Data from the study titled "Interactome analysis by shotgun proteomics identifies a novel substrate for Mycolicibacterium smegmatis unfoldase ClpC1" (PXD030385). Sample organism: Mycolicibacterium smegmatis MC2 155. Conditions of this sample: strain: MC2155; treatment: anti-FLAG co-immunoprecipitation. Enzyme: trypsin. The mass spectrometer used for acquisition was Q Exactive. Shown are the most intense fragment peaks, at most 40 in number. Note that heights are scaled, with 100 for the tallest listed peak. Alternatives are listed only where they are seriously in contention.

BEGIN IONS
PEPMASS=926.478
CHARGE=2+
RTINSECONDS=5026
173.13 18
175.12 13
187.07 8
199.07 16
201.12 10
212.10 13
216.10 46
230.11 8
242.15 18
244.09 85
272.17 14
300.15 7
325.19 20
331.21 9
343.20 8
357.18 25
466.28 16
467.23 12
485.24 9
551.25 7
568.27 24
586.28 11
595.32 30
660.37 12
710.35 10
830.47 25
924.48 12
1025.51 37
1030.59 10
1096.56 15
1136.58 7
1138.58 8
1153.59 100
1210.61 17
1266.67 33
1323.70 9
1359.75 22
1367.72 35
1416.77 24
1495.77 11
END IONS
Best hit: (cam)-GELQTIGATTLDEYRK
P(correct): 70%
Precursor neutral mass: 1850.941 Da
Fragment annotation: 212.10 internal-QT-H2O, 216.10 a2, 230.11 internal-QT, 242.15 internal-LQ, 244.09 b2, 325.19 internal-LQT-H2O, 343.20 internal-LQT, 357.18 b3, 466.28 y3, 467.23 b4-H2O, 485.24 b4, 568.27 b5-H2O, 586.28 b5, 595.32 y4, 710.35 y5, 924.48 y7, 1096.56 y9, 1153.59 y10, 1266.67 y11, 1367.72 y12, 1495.77 y13